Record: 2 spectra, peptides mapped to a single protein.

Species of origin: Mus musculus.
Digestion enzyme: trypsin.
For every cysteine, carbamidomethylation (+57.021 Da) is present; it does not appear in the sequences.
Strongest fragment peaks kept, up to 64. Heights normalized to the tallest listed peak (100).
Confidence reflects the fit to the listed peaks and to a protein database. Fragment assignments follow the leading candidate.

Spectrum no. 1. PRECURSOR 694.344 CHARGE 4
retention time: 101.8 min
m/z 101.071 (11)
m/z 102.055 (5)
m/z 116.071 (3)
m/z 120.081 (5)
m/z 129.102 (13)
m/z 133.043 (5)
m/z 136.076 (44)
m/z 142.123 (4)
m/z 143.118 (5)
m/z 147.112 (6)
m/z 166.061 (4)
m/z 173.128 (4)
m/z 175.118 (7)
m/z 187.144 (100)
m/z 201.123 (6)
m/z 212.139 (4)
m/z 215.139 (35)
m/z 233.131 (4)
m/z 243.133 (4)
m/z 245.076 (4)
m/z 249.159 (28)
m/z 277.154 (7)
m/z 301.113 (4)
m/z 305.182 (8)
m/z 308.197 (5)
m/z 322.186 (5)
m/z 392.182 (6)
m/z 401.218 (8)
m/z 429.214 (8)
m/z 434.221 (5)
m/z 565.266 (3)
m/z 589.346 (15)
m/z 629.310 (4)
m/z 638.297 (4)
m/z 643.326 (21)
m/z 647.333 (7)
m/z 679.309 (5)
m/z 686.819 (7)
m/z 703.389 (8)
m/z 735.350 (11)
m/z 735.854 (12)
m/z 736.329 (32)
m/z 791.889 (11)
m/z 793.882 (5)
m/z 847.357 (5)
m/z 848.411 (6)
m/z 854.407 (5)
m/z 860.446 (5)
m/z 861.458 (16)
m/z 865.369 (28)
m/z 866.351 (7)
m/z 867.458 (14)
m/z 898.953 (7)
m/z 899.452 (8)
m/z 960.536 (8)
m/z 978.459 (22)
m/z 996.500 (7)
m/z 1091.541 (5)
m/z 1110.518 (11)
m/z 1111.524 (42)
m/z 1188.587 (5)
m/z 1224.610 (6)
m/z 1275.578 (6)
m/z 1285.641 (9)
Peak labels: y1 +K 147.112, y3 +SA 305.182, y4 +E 434.221, y5 +M 565.266, y6 +N 679.309, y7 +G 736.329, y8 +E 865.369, y9 +I 978.459, y10 +I 1091.541, y11 +P 1188.587, y12 +P 1285.641, y12^2 643.326, b2 +TI 215.139, b14^2 793.882, b16^2 +PI 898.953, y1-H2O 129.102, y2-NH3 201.123, y8-H2O 847.357, y17-H2O^2 899.452, a2 187.144, IE internal 243.133, EGN internal 301.113, PPI internal 308.197, immonium E 102.055
Peptide call: TILSDDWKDAKTDPPIIEGNMESAK (high, 99%)
Further peaks fit a co-eluting peptide: YLDEYNPGIFR [z=2] - y1 175.118, b2 277.154, y2 322.186, b3 392.182, y5 589.346, y6 703.389, y9 1110.518

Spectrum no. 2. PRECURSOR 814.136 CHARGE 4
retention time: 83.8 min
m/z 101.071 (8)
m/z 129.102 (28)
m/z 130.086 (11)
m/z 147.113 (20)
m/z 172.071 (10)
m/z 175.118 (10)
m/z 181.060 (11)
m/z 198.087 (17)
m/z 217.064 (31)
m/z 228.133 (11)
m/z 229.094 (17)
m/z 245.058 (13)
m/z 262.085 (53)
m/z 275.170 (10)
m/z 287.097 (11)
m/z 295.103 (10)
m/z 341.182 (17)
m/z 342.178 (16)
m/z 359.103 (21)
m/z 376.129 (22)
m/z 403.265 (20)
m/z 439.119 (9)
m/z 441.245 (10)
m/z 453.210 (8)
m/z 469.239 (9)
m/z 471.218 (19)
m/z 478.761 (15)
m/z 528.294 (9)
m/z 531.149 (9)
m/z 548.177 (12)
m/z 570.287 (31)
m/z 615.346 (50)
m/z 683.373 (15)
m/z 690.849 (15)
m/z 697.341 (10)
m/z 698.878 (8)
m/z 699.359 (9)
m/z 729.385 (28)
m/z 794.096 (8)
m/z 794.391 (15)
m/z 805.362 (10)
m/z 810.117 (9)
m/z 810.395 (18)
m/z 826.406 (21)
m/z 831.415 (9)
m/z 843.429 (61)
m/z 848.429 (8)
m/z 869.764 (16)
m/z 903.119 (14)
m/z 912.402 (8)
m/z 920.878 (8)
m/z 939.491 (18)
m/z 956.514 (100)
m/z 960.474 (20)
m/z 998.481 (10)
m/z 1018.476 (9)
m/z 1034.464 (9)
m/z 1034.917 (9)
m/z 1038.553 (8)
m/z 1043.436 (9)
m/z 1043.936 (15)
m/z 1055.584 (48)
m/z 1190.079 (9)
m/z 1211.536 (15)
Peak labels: y1 +K 147.113, y2 +Q 275.170, y3 +K 403.265, y5 +PD 615.346, y6 +N 729.385, y7 +N 843.429, y8 +I 956.514, y8^2 478.761, y9 +V 1055.584, y9^2 528.294, y13^2 698.878, y21^2 1190.079, y22^3 +L 831.415, y23^3 +D 869.764, b2 +M[+15.9949]N 262.085, b3 +N 376.129, b5 +GD 548.177, b19^2 1043.436, y1-H2O 129.102, y1-NH3 130.086, y7-NH3 826.406, y8-NH3 939.491, y9-NH3 1038.553, b2-CH4SO 198.087, b2-NH3 245.058, b3-NH3 359.103, b5-NH3 531.149, b9-CH4SO 912.402, b16-NH3^2 920.878, b19-NH3^2 1034.917, NG internal 172.071, NL internal 228.133, NN internal 229.094, NGD internal 287.097, PDK internal 341.182, INN internal 342.178, VINN internal 441.245, PDKQ internal 469.239, immonium Q 101.071, b19^2 isotope 1043.936
Peptide call: M[+15.9949]NNGDVDLTNDRYSM[+15.9949]VGGNLVINNPDKQK (high, 99%)

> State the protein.
Contactin-1 (Cntn1, P12960).

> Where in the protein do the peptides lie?
MNNGDVDLTNDRYSMVGGNLVINNPDKQK (79-107), TILSDDWKDAKTDPPIIEGNMESAK (645-669).

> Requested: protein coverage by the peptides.
54 of 1020 residues; coverage 5%.